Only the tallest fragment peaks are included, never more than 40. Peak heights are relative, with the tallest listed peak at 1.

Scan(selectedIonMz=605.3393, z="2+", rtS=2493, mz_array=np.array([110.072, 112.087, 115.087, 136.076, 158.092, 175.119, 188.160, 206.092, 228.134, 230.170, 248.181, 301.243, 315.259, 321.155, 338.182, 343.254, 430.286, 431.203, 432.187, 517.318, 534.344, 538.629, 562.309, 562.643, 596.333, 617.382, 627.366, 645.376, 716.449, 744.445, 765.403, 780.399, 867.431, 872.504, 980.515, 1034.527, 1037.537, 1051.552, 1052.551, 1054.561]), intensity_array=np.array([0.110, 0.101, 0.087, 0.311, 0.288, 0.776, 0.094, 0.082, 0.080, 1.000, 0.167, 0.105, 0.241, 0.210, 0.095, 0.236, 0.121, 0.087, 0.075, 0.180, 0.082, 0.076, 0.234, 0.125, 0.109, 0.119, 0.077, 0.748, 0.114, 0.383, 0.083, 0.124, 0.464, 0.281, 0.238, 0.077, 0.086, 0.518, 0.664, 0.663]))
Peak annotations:
immonium R-17 112.087
immonium Y 136.076
y1-17 158.092
y1 175.119
int. QV 228.134
tag ion 230.170
a1 315.259
y2-17 321.155
y2 338.182
b1 343.254
b2 430.286
b3 517.318
precursor-18^2 596.333
a4 617.382
b4-18 627.366
b4 645.376
a5 716.449
b5 744.445
y6 780.399
y7 867.431
b6 872.504
First choice: (+229.16)-LSSQVQYR (99%)
Modifications: a TMT 6/10/11-plex tag on the N-terminus | Explained intensity: 62% | Cleavages seen: 7 of 7 | Species: Equus caballus | Neutral mass: 1208.664 Da | Order not shown by the fragments: none

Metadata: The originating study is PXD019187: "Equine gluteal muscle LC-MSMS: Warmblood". The biological source of the sample is Equus caballus. Sample conditions: strain: Warmblood; material: gluteus medius muscle; mixed groups: myofibrillar myopathy and control horses in one TMT10 set; extract: RIPA buffer protein extract, tryptic peptides. Enzyme used for proteolysis: trypsin. The instrument used was Q Exactive HF.